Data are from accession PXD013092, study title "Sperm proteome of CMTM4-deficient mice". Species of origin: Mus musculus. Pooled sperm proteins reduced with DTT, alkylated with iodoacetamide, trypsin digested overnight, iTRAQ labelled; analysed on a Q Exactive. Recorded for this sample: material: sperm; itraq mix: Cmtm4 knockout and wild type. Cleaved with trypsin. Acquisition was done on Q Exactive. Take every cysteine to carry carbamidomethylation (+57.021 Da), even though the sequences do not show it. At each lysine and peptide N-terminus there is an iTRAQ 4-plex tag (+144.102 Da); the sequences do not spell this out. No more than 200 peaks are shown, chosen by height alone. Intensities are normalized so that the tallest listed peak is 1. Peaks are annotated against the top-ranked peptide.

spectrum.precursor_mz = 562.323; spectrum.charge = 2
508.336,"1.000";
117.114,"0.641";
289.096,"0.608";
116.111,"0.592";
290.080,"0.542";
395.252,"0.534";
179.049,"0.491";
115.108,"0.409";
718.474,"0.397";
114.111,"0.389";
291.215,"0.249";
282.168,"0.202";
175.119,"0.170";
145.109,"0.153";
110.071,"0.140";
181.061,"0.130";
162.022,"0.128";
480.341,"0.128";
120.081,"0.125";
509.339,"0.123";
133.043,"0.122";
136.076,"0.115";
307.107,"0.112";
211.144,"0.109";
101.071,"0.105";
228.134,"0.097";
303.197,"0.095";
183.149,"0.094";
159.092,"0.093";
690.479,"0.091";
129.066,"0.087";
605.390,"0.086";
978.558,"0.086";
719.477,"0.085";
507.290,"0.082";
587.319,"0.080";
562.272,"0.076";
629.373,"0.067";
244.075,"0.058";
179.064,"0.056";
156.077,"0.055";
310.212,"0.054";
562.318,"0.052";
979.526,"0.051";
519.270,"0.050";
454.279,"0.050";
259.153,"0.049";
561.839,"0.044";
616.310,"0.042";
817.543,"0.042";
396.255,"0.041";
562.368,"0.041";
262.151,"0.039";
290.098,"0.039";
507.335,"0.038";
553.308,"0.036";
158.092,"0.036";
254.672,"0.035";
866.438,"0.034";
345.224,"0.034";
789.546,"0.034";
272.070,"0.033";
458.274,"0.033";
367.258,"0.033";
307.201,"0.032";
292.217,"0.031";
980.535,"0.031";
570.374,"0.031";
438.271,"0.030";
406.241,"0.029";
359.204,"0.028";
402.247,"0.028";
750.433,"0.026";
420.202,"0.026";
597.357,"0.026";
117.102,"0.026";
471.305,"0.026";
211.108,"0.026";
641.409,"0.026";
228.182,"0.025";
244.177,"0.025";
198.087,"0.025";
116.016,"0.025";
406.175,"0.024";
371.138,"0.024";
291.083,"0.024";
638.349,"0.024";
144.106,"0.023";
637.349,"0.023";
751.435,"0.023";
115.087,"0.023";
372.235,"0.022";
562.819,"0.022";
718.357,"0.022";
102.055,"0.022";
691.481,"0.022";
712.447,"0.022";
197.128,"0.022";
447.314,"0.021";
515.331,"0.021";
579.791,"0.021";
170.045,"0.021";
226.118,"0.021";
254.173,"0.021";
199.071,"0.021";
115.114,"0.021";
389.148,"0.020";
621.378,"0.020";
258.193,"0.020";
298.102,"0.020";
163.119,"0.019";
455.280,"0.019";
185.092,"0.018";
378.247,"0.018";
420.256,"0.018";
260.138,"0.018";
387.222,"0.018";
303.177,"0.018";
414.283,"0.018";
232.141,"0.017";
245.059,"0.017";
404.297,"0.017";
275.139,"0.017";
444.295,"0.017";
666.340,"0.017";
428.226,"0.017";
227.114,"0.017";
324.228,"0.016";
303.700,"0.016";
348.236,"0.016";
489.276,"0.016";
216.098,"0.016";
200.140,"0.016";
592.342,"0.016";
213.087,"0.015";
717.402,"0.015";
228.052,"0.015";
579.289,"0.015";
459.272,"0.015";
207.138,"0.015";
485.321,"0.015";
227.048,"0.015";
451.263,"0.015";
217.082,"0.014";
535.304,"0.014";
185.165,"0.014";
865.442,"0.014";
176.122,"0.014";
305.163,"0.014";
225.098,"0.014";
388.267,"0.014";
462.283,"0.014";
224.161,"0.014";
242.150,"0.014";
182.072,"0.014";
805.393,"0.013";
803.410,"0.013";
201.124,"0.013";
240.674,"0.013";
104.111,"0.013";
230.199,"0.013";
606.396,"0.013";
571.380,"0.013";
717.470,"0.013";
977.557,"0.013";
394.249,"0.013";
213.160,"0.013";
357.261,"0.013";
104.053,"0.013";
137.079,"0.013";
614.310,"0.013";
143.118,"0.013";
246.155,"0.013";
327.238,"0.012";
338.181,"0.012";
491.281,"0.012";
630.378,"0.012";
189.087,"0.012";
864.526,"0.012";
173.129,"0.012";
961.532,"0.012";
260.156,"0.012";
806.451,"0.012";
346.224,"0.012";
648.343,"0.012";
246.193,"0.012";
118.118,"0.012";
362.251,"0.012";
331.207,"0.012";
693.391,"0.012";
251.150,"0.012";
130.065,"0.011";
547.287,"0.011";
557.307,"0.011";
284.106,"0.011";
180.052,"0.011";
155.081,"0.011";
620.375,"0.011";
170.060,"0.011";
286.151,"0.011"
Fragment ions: 101.071 is Imm-Q, 110.071 is Imm-H, 114.111 is reporter, 115.108 is reporter, 115.114 is reporter, 116.111 is reporter, 117.102 is reporter, 117.114 is reporter, 118.118 is reporter iso1, 133.043 is Imm-C(cam), 145.109 is cleaved tag, 179.049 is y1, 180.052 is y1 iso1, 183.149 is internal LP-CO, 185.165 is internal LV-CO, 200.140 is internal VQ-CO, 211.144 is internal LP, 213.160 is internal LV, 228.134 is internal VQ, 254.173 is a1, 282.168 is b1, 289.096 is y2-H2O, 290.080 is y2-NH3, 290.098 is y2-H2O iso1, 291.083 is y2-NH3 iso1, 303.197 is b4(2+), 303.700 is b4(2+) iso1, 307.107 is y2, 310.212 is internal PLV, 324.228 is internal LLP, 367.258 is a2, 389.148 is y3-NH3, 395.252 is b2, 396.255 is b2 iso1, 406.175 is y3, 438.271 is internal PLVQ, 480.341 is a3, 508.336 is b3, 509.339 is b3 iso1, 605.390 is b4, 606.396 is b4 iso1, 616.310 is y5, 690.479 is a5, 691.481 is a5 iso1, 718.474 is b5, 719.477 is b5 iso1, 789.546 is a6, 817.543 is b6
Sequences that fit:
#1 HLLPLVQC: 99%
Chemical formula: C48[13C]3H86N13[15N]O12S
Monoisotopic mass: 1122.6341 Da
Share of listed intensity explained: 64%
Bonds covered: 7 of 7
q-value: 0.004
Protein: Serine hydrolase BPHL (Bphl, Q8R164)
Species: Mus musculus
Neutral mass: 1122.631 Da
Order taken from the database: none